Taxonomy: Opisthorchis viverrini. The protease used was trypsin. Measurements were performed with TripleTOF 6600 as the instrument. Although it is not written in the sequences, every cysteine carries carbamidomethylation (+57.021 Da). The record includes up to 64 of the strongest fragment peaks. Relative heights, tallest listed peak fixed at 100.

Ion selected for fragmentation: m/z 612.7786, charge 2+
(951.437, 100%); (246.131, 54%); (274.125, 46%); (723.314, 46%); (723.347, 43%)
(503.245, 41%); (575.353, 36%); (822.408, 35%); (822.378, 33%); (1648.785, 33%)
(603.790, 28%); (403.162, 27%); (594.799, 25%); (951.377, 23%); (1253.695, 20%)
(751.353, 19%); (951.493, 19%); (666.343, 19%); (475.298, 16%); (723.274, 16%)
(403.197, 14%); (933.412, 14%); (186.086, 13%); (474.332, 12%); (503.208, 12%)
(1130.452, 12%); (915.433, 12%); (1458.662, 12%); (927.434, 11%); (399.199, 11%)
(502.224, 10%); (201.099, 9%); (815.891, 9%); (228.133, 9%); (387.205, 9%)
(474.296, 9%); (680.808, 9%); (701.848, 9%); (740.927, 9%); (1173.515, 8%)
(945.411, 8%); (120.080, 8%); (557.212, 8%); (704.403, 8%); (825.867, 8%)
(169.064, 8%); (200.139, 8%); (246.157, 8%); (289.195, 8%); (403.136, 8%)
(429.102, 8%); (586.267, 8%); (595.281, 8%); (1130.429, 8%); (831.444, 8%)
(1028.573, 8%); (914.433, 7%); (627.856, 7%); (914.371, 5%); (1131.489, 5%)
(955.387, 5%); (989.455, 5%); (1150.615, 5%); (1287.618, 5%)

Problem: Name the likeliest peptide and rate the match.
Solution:
- CIEVGYPCAR: 0.99

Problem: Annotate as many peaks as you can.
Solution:
ion	m/z
a2	246.13
y2	246.16
b2	274.13
b3	403.16
b4	502.22
y4	503.25
y6	723.31
y7	822.38
y8-H2O	933.41
y8	951.44

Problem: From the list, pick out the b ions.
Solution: b2, b3 and b4.

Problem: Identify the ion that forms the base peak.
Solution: The peak at m/z 951.437 is assigned to y8, which represents the last 8 residues (EVGYPCAR), charge 1+.